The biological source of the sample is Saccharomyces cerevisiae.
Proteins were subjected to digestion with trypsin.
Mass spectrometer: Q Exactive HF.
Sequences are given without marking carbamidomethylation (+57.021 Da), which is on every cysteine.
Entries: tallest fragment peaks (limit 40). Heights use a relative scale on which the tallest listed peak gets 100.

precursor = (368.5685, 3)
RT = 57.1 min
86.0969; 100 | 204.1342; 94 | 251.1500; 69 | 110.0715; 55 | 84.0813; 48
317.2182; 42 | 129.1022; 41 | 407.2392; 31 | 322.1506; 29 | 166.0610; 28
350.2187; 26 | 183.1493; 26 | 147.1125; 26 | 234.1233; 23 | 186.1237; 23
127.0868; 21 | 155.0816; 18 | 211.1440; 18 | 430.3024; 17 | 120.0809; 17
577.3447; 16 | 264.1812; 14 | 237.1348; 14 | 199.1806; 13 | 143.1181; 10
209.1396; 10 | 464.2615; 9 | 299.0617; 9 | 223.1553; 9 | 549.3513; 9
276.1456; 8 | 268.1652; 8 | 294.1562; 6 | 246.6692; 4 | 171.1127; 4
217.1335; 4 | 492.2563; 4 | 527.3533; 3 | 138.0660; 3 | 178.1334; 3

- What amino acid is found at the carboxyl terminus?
  K, lysine.

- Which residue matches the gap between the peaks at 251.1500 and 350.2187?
  Between the peaks lies a gap of 99.0687, matching valine (V), for which the residue mass is 99.0684.

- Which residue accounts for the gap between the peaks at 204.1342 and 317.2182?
  Gap 113.0840: leucine or isoleucine (L/I), residue mass 113.0841.

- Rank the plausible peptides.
  IHVGIGPLIGK (secure)

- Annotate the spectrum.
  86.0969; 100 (L/I immonium) | 204.1342; 94 (y2) | 251.1500; 69 (b2) | 110.0715; 55 (H immonium) | 84.0813; 48 (K-NH3 immonium)
317.2182; 42 (y3) | 129.1022; 41 (y1-H2O) | 407.2392; 31 (b4) | 322.1506; 29 (none) | 166.0610; 28 (none)
350.2187; 26 (b3) | 183.1493; 26 (int(PL-CO)) | 147.1125; 26 (y1) | 234.1233; 23 (none) | 186.1237; 23 (y2-H2O)
127.0868; 21 (int(GP-CO)) | 155.0816; 18 (int(GP)) | 211.1440; 18 (int(PL)) | 430.3024; 17 (y4) | 120.0809; 17 (none)
577.3447; 16 (b6) | 264.1812; 14 (y5^2+) | 237.1348; 14 (int(HV)) | 199.1806; 13 (none) | 143.1181; 10 (int(GI-CO))
209.1396; 10 (int(HV-CO)) | 464.2615; 9 (none) | 299.0617; 9 (none) | 223.1553; 9 (a2) | 549.3513; 9 (a6)
276.1456; 8 (none) | 268.1652; 8 (int(IGP)) | 294.1562; 6 (int(HVG)) | 246.6692; 4 (none) | 171.1127; 4 (int(GI))
217.1335; 4 (none) | 492.2563; 4 (none) | 527.3533; 3 (y5) | 138.0660; 3 (none) | 178.1334; 3 (none)

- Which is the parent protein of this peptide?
  Protein TOM71 (TOM71, P38825), residues 516 to 526.

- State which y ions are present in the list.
  y1, y2, y3, y4 and y5.